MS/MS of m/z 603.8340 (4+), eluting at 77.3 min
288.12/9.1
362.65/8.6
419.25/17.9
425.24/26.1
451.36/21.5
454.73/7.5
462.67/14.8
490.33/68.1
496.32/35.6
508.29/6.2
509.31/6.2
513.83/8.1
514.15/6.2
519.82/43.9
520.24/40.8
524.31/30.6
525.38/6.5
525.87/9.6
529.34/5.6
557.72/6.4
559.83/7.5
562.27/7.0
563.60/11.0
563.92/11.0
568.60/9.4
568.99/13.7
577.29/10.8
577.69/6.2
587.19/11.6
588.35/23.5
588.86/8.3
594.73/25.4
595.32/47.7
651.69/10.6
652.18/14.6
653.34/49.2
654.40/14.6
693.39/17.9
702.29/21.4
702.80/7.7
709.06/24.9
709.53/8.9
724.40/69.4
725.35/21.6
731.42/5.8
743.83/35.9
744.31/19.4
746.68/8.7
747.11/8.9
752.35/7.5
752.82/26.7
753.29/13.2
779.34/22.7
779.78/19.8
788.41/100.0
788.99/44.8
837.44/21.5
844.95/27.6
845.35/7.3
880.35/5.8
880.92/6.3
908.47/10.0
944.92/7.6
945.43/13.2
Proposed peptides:
1) (tmtpro)-TNRPEESALTTALAEVHIR, 0.99
Theoretical neutral mass: 2411.3093 Da | Mass error: -1.0 ppm | Share of listed intensity explained: 53% | Bonds covered: 11 of 18 | Protein: Malonyl CoA-acyl carrier protein transacylase (KY5_7336, A0A291QLK1) | Location: 4058-4076 | Observed mass: 2411.307 Da
Fragment assignments:
288.12/9.1 = y2
362.65/8.6 = y6²⁺
419.25/17.9 = y7²⁺
425.24/26.1 = y3
451.36/21.5 = ?
454.73/7.5 = y8²⁺
462.67/14.8 = ?
490.33/68.1 = ?
496.32/35.6 = ?
508.29/6.2 = ?
509.31/6.2 = ?
513.83/8.1 = ?
514.15/6.2 = ?
519.82/43.9 = ?
520.24/40.8 = b2
524.31/30.6 = y4
525.38/6.5 = y4 13C
525.87/9.6 = ?
529.34/5.6 = ?
557.72/6.4 = ?
559.83/7.5 = b7²⁺
562.27/7.0 = ?
563.60/11.0 = ?
563.92/11.0 = ?
568.60/9.4 = ?
568.99/13.7 = ?
577.29/10.8 = ?
577.69/6.2 = ?
587.19/11.6 = ?
588.35/23.5 = ?
588.86/8.3 = ?
594.73/25.4 = ?
595.32/47.7 = b8²⁺
651.69/10.6 = ?
652.18/14.6 = ?
653.34/49.2 = y5
654.40/14.6 = y5 13C
693.39/17.9 = b10-H2O²⁺
702.29/21.4 = b10²⁺
702.80/7.7 = ?
709.06/24.9 = ?
709.53/8.9 = ?
724.40/69.4 = y6
725.35/21.6 = y6 13C
731.42/5.8 = ?
743.83/35.9 = b11-H2O²⁺
744.31/19.4 = ?
746.68/8.7 = ?
747.11/8.9 = ?
752.35/7.5 = ?
752.82/26.7 = b11²⁺
753.29/13.2 = ?
779.34/22.7 = b12-H2O²⁺
779.78/19.8 = ?
788.41/100.0 = b12²⁺
788.99/44.8 = ?
837.44/21.5 = y7
844.95/27.6 = b13²⁺
845.35/7.3 = ?
880.35/5.8 = ?
880.92/6.3 = b14²⁺
908.47/10.0 = y8
944.92/7.6 = ?
945.43/13.2 = b15²⁺

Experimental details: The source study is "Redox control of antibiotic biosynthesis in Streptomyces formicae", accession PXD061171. The sample derives from Streptomyces formicae. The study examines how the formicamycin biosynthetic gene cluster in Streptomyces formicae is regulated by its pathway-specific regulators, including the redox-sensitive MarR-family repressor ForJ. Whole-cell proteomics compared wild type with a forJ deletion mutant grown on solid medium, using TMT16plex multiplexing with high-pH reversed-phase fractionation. The digesting enzyme was trypsin. The fragmentation method was CID, and the measurements were made on Orbitrap Eclipse. Fragment m/z values are accurate only to about 0.5.